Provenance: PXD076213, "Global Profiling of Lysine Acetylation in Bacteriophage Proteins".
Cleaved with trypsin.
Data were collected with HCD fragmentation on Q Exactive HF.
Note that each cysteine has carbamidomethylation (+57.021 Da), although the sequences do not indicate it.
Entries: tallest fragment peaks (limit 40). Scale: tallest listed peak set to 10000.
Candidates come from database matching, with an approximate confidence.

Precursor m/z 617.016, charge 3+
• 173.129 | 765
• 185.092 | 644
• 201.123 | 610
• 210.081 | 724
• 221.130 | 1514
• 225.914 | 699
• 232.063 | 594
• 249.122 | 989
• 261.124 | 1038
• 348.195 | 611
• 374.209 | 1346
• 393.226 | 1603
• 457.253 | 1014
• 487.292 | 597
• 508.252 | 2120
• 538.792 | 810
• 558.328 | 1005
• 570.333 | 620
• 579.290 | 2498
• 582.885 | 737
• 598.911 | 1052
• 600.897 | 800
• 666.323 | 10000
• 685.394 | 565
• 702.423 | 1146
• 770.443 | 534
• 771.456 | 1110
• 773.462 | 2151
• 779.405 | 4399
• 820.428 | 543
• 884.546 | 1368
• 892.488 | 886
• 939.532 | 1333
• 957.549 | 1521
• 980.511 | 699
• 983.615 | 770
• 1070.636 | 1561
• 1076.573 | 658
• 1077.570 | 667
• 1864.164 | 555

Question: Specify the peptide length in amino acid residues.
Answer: It has 17 residues.

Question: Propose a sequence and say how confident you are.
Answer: SKPYLIAPSILSADFAR
Conf.: 0.99

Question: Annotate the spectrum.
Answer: int. SI-CO 173.13; int. PS 185.09; int. SI 201.12; int. PY 261.12; int. PYL 374.21; y3 393.23; int. PYLI 487.29; y4 508.25; y10++ 538.79; int. PYLIA 558.33; y5 579.29; y6 666.32; b6-NH3 685.39; b6 702.42; b7 773.46; y7 779.41; y8 892.49; b9-H2O 939.53; b9 957.55; b10 1070.64; y10 1076.57; y10 M+1 1077.57

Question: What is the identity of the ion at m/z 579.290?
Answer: The m/z 579.290 peak is y5, meaning the last 5 residues (ADFAR), charge 1+.

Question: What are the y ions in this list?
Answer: y3, y4, y5, y6, y7, y8 and y10.

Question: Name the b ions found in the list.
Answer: b6, b7, b9 and b10.